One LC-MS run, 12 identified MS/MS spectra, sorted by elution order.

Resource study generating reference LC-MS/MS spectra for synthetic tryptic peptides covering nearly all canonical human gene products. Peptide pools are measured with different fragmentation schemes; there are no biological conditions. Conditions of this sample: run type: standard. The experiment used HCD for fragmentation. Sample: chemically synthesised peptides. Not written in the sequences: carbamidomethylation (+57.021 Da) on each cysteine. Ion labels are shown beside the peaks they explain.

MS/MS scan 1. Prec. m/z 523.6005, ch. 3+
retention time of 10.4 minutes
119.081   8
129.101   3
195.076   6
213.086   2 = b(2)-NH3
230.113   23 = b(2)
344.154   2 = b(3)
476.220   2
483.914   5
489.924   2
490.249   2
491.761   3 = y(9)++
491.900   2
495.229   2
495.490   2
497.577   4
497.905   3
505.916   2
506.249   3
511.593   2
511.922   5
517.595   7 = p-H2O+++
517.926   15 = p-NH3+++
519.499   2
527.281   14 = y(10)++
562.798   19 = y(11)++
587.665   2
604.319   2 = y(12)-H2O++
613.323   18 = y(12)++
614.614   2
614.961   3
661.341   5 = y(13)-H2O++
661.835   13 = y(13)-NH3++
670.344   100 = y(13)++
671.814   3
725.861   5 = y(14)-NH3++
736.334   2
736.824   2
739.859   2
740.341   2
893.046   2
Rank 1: TQNTAASQPRQPGGR
Match probability: 90%

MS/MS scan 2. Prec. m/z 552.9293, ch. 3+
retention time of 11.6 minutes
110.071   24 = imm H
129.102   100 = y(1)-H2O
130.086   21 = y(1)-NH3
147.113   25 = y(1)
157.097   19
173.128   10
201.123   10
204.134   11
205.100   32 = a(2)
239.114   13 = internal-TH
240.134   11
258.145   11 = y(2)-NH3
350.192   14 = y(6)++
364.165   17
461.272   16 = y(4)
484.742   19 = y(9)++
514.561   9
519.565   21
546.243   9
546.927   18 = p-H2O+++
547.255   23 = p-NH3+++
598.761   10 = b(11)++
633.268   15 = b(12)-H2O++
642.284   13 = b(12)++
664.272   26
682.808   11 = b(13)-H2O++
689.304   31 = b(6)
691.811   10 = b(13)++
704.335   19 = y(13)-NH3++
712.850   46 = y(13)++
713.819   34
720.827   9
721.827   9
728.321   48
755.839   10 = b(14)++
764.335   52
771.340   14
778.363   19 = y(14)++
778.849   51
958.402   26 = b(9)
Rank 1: TMGRENPGDTHSVQK
Match probability: 99%

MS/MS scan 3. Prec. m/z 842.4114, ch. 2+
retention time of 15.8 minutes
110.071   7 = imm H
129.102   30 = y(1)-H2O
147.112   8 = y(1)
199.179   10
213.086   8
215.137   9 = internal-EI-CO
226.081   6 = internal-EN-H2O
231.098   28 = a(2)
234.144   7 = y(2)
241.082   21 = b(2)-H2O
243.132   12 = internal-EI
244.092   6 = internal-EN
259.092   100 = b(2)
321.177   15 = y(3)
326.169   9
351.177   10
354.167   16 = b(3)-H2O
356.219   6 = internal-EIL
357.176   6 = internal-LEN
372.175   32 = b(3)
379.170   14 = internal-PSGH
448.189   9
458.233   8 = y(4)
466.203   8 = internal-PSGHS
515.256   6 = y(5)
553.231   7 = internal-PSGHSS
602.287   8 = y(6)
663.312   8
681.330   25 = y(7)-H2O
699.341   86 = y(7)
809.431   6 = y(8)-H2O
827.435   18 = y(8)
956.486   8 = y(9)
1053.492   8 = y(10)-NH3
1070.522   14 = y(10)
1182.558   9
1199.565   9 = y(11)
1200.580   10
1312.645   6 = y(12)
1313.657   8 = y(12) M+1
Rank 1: EEILENEKPSGHSSK
Match probability: 99%

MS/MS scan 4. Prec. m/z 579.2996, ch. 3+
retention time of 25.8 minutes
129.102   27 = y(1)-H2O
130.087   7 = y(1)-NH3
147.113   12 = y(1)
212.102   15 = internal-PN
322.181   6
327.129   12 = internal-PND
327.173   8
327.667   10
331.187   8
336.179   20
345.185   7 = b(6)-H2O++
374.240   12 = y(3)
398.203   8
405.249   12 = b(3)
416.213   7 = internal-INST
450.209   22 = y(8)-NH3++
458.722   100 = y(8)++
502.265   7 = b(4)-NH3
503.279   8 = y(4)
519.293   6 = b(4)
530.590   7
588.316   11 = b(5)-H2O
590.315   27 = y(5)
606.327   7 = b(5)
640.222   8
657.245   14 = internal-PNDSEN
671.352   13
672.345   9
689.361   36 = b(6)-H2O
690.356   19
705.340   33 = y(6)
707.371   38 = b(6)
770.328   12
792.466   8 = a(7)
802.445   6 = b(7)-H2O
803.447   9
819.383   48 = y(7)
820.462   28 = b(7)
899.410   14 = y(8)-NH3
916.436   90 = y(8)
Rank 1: KYINSTLPNDSENIK
Match probability: 99%

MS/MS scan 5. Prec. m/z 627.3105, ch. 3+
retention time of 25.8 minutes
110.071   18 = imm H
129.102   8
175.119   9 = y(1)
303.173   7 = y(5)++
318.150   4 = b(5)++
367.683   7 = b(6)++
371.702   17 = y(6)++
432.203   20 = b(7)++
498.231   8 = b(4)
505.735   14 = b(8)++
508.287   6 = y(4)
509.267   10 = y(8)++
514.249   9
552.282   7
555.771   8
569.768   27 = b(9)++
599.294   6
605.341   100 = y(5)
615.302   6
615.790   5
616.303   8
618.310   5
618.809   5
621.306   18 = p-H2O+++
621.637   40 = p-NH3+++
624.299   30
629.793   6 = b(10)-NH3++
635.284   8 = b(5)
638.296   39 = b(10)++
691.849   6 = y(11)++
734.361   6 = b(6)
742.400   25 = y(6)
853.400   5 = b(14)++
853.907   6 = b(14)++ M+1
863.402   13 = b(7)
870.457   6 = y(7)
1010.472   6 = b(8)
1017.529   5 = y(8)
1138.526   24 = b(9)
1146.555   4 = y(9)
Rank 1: PERDHVEFQHPSFVR
Match probability: 99%

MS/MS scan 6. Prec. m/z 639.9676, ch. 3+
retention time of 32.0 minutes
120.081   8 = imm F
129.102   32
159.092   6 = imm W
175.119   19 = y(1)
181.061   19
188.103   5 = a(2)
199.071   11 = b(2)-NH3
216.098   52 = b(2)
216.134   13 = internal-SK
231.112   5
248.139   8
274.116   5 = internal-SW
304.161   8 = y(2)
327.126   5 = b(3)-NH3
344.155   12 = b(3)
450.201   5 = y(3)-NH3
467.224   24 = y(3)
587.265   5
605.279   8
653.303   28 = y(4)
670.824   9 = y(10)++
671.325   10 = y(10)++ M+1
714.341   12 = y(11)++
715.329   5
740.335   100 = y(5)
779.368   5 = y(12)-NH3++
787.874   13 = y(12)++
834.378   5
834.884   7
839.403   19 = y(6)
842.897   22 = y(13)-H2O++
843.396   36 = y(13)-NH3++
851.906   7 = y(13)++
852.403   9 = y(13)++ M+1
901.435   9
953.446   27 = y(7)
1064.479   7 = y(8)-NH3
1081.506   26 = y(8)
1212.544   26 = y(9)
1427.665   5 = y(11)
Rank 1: SQQFSKMQNVSWYER
Match probability: 99%

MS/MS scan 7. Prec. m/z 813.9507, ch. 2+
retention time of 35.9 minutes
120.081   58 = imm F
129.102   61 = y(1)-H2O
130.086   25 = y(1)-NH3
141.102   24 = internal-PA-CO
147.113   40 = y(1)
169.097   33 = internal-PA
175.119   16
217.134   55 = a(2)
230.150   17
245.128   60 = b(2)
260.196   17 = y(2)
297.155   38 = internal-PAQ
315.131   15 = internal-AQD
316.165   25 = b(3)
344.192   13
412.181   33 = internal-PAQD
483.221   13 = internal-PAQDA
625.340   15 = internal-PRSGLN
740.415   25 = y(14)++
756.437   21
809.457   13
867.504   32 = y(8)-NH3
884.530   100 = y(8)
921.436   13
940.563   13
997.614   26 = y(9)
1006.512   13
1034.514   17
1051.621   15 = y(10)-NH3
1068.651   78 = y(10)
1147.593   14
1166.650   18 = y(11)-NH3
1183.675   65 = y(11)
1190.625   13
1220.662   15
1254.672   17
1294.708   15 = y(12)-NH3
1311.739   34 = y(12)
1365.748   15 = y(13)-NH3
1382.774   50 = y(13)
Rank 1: FPAQDALPRSGLNLK
Match probability: 99%

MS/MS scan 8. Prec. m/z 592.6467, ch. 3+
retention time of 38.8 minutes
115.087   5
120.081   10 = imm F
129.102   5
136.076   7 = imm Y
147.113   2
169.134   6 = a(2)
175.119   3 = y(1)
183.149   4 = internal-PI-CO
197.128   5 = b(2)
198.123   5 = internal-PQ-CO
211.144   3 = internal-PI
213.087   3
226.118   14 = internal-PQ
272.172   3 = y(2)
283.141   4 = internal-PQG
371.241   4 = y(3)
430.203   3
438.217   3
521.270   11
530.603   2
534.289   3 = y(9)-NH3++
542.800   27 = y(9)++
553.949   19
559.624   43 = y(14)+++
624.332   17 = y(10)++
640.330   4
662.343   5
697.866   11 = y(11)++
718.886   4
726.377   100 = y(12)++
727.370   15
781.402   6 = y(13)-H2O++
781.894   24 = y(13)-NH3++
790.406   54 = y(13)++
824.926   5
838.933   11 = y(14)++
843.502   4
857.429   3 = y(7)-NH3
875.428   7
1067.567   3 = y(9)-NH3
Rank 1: VPQGFYPISMREVPR
Match probability: 99%

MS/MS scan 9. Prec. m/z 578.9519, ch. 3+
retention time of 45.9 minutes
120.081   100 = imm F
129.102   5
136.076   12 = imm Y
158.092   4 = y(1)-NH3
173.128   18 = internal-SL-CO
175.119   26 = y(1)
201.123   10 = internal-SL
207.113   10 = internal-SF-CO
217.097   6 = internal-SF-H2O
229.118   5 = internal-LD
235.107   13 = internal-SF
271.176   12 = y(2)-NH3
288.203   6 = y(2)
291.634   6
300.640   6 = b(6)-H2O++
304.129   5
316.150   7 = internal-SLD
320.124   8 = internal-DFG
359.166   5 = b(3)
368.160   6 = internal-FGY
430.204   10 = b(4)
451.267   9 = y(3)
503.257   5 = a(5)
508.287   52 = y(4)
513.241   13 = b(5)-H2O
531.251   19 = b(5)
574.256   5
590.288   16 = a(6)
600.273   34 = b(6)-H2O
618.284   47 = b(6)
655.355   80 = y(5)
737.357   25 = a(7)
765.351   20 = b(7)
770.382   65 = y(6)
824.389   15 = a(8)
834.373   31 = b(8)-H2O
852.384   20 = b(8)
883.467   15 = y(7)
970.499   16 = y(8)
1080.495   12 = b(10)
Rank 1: RDSATSFSLDFGYLR
Match probability: 99%

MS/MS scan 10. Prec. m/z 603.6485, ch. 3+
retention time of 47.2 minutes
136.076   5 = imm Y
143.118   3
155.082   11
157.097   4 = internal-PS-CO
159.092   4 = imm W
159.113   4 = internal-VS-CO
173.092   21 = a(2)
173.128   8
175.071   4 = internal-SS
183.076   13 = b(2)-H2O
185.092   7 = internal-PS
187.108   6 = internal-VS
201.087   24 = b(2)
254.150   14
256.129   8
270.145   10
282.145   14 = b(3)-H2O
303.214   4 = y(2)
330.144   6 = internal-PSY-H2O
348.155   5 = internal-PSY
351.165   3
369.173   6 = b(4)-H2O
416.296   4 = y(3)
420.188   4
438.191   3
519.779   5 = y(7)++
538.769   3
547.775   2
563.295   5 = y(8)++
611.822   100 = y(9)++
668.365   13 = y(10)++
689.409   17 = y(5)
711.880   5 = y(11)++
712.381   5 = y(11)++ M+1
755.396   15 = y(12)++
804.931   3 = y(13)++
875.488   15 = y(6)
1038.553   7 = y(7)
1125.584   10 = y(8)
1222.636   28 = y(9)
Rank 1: EAVSSLPSYWSWLRK
Match probability: 99%

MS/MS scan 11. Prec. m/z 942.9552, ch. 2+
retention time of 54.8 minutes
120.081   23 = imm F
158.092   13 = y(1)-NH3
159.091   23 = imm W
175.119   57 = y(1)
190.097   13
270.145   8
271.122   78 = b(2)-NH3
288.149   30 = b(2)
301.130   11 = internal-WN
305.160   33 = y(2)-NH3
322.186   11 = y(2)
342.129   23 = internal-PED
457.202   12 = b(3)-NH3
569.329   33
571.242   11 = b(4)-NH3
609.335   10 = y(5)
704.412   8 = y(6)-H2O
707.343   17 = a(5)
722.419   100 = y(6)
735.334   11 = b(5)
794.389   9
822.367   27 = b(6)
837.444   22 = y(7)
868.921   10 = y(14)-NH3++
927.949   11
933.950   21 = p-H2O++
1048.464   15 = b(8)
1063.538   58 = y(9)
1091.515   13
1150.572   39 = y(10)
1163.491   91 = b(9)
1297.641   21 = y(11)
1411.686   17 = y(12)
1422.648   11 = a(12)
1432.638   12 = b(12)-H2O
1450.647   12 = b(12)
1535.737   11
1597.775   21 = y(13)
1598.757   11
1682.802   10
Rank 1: MRWNFSPEDLSSIFR
Match probability: 99%

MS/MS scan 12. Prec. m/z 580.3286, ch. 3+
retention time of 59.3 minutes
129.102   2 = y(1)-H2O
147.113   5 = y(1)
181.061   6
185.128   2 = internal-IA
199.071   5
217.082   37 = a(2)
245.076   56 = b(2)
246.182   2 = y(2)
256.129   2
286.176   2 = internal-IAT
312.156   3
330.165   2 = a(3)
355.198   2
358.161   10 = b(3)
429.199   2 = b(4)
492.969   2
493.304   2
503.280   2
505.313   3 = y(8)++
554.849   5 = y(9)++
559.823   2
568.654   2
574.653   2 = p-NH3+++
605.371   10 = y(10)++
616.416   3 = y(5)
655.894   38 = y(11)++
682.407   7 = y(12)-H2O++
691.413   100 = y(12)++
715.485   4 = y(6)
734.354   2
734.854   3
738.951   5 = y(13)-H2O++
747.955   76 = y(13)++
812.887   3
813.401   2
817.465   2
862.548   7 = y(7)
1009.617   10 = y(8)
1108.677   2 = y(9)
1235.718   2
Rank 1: DEIATTVFFVTRLVK
Match probability: 99%